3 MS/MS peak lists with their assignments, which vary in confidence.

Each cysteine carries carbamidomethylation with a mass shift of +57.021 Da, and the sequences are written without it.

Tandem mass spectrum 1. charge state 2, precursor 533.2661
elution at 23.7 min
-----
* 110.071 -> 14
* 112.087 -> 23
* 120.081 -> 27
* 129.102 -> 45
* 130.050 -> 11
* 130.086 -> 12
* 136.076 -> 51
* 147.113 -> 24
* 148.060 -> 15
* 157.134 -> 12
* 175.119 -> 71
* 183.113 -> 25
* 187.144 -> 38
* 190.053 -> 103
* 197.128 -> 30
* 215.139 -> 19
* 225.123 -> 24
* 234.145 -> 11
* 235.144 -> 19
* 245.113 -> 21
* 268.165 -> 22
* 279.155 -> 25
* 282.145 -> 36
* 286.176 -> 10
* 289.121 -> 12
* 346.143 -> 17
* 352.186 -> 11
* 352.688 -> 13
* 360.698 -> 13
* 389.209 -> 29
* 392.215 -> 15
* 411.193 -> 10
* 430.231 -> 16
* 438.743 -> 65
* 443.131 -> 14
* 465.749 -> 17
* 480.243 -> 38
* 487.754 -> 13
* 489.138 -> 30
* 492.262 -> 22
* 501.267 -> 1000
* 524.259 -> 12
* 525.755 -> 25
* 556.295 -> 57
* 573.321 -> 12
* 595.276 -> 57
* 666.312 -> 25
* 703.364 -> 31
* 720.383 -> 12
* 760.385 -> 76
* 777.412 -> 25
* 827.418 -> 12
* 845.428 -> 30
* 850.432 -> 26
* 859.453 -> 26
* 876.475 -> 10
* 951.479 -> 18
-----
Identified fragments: imm(R-NH3) = 112.087, imm(F) = 120.081, y1 = 175.119, b1 = 190.053, b2-CH4SO = 225.123, b3-CH4SO = 282.145, b2 = 289.121, b3 = 346.143, y6-NH3^2 = 352.186, y6^2 = 360.698, y7^2 = 389.209, y8-NH3^2 = 430.231, y8^2 = 438.743, parent-CH4SO^2 = 501.267, parent-H2O^2 = 524.259, y5-NH3 = 556.295, y5 = 573.321, y6-NH3 = 703.364, y6 = 720.383, y7-NH3 = 760.385, y7 = 777.412, b8-CH4SO = 827.418, y8-NH3 = 859.453, y8 = 876.475
Peptide call: (+42.01)-M(+15.99)VGFGANRR, 0.99
Taxon: Homo sapiens

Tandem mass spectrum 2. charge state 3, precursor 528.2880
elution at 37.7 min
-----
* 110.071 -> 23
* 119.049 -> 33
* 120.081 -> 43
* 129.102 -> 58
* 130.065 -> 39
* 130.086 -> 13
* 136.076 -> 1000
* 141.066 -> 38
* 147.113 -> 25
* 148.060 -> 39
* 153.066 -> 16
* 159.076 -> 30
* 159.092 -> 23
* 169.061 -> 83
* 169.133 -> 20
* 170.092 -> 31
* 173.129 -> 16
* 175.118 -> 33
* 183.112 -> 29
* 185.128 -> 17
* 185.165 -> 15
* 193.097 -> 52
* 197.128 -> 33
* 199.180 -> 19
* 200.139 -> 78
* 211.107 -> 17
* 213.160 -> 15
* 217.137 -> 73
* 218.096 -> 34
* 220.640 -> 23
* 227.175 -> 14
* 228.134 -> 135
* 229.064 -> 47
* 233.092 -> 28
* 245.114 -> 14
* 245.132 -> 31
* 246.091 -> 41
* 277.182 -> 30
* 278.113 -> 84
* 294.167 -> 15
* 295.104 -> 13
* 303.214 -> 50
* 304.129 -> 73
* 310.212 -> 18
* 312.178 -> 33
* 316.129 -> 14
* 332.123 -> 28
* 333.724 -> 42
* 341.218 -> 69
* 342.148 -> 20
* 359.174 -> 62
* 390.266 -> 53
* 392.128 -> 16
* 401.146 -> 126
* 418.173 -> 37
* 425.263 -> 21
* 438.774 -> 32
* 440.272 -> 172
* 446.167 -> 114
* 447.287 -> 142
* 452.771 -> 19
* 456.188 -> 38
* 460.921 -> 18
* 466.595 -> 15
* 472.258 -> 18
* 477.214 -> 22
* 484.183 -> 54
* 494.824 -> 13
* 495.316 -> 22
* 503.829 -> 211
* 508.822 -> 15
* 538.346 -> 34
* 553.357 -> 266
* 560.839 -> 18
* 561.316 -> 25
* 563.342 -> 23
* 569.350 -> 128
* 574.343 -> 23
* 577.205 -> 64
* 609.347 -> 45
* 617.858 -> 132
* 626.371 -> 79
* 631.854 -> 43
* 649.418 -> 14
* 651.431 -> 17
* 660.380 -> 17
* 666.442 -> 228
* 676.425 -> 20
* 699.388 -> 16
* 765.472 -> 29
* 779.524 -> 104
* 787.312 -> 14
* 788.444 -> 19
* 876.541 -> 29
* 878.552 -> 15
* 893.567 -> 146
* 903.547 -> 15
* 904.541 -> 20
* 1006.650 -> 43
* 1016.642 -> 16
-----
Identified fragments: imm(H) = 110.071, y1-H2O = 129.102, y1-NH3 = 130.086, imm(Y) = 136.076, a2 = 141.066, y1 = 147.113, b2 = 169.061, internal LL-CO = 199.180, internal LN-CO = 200.139, internal ML-CO = 217.137, internal NM-CO = 218.096, y3^2 = 220.640, internal LL = 227.175, internal LN = 228.134, internal ML = 245.132, internal NM = 246.091, y4^2 = 277.182, internal YN = 278.113, internal HR = 294.167, y2 = 303.214, a3 = 304.129, b3 = 332.123, y5^2 = 333.724, internal LNL = 341.218, internal NML = 359.174, y6^2 = 390.266, a4 = 418.173, y7-NH3^2 = 438.774, y3 = 440.272, b4 = 446.167, y7^2 = 447.287, internal MLNL = 472.258, y8-NH3^2 = 495.316, y8^2 = 503.829, y4 = 553.357, y9-NH3^2 = 560.839, y9^2 = 569.350, b5 = 577.205, y10-NH3^2 = 617.858, y10^2 = 626.371, y5-NH3 = 649.418, y5 = 666.442, y11-NH3^2 = 699.388, y6 = 779.524, b7-NH3 = 787.312, y7-NH3 = 876.541, y7 = 893.567, y8 = 1006.650
Peptide call: (-17.03)-QGYNMLNLLIHRK, 0.99
Taxon: Homo sapiens

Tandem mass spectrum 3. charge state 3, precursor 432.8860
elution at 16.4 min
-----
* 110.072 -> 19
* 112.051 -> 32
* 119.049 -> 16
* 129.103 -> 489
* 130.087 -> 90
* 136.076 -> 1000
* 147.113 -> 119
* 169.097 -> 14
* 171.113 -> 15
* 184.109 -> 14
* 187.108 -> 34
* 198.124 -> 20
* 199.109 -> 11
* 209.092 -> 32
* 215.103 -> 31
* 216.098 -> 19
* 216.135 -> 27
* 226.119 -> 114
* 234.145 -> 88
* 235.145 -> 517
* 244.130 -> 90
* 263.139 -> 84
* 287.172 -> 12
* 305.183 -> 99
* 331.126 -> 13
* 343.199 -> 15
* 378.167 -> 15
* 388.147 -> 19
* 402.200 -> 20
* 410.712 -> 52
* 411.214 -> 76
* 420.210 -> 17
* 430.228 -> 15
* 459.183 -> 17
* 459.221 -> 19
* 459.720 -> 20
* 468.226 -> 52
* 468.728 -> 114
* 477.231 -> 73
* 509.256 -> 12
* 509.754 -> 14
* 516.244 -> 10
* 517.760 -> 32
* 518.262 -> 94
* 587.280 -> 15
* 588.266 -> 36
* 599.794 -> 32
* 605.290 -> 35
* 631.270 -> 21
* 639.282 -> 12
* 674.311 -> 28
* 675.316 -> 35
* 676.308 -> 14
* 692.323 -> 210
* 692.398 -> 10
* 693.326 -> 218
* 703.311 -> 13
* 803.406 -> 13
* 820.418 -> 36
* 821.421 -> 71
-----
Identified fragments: no assignments
Peptide call: not identified

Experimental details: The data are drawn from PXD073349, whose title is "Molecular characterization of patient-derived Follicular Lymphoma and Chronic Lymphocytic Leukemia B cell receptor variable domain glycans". Sample organism: Homo sapiens. Gel bands reduced (DTT), alkylated (iodoacetamide), in-gel trypsin digestion, optionally followed by endo Glu-C; C18 nanoHPLC (50 cm) coupled to Orbitrap Exploris 480, DDA Top20 HCD with HexNAc oxonium (204.087) triggered stepped-energy MS2. For digestion, trypsin was used. Data acquired on Orbitrap Exploris 480.